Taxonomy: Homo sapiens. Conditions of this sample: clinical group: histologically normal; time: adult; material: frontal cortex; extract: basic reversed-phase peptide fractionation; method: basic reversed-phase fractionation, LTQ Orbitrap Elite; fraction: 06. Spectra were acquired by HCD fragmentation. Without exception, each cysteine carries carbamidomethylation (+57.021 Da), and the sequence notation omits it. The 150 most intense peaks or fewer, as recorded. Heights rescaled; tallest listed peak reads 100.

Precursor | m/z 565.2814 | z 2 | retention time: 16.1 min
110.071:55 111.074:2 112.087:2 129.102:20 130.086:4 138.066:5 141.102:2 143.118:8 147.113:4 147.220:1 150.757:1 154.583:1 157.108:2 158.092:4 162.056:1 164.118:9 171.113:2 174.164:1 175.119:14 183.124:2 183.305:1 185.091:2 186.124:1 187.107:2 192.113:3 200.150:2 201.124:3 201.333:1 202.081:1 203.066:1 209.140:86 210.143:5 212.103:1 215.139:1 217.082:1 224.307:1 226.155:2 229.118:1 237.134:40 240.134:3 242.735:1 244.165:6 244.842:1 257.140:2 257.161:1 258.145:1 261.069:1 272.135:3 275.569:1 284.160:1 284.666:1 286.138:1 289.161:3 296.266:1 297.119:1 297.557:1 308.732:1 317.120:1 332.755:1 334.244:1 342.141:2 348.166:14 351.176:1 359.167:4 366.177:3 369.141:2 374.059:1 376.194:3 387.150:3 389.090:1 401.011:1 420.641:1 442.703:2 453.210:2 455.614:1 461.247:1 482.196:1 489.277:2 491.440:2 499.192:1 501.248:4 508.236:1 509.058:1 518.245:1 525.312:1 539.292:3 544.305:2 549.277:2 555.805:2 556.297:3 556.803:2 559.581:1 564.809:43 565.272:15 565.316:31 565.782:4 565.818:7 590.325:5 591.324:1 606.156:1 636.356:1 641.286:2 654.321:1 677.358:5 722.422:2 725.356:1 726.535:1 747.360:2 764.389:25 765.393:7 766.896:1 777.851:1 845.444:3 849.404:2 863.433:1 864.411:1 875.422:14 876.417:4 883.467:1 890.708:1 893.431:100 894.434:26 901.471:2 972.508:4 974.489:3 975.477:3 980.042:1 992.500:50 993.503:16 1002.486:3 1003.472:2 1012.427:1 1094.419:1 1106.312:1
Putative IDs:
  HVESSTLSNR: 99%
PTMs: none; Calculated mass: 1128.5523 Da; Precursor error: -3.6 ppm; Backbone bonds with an ion: 9 of 9
Marked peaks: 175.119 [y1], 289.161 [y2], 376.194 [y3], 489.277 [y4], 590.325 [y5], 677.358 [y6], 764.389 [y7], 893.431 [y8], 992.500 [y9], 237.134 [b2], 366.177 [b3], 453.210 [b4], 641.286 [b6], 157.108 [y1-H2O], 158.092 [y1-NH3], 272.135 [y2-NH3], 359.167 [y3-NH3], 747.360 [y7-NH3], 875.422 [y8-H2O], 974.489 [y9-H2O], 975.477 [y9-NH3], 348.166 [b3-H2O], 209.140 [a2], 201.124 [int LS], 202.081 [int SN], 215.139 [int TL], 217.082 [int ES], 229.118 [int VE], 110.071 [H immonium], 112.087 [R-NH3 immonium], 111.074 [H immonium 13C], 210.143 [a2 13C], 591.324 [y5 13C], 765.393 [y7 13C], 894.434 [y8 13C], 993.503 [y9 13C]